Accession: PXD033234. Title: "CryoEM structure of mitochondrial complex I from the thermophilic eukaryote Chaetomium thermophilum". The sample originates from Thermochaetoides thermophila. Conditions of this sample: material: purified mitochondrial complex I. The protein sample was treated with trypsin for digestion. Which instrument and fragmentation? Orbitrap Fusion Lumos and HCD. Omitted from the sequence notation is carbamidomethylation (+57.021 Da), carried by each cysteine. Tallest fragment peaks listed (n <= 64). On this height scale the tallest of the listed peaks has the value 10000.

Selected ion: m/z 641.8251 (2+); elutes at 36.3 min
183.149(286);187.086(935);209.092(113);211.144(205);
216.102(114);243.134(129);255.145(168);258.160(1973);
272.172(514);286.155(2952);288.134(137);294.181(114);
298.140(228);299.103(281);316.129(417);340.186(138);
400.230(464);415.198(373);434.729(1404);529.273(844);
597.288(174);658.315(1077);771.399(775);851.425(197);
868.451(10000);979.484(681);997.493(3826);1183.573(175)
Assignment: VWEPLEEQPR
Est. probability: 99%
Precursor error: +0.2 ppm | Intensity explained: 94% | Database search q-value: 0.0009 | From protein: NADH-ubiquinone oxidoreductase-like protein (CTHT_0029890, G0S8H4) | Position in protein: 241-250 | Protein's organism: Chaetomium thermophilum | Observed mass: 1281.636 Da
Peak assignments: 183.149 (internal-PL-CO) | 211.144 (internal-PL) | 243.134 (internal-LE) | 255.145 (y2-NH3) | 258.160 (a2) | 272.172 (y2) | 286.155 (b2) | 288.134 (internal-WE-CO) | 316.129 (internal-WE) | 340.186 (internal-EPL) | 400.230 (y3) | 415.198 (b3) | 434.729 (y7++) | 529.273 (y4) | 597.288 (internal-PLEEQ) | 658.315 (y5) | 771.399 (y6) | 851.425 (y7-NH3) | 868.451 (y7) | 979.484 (y8-H2O) | 997.493 (y8) | 1183.573 (y9)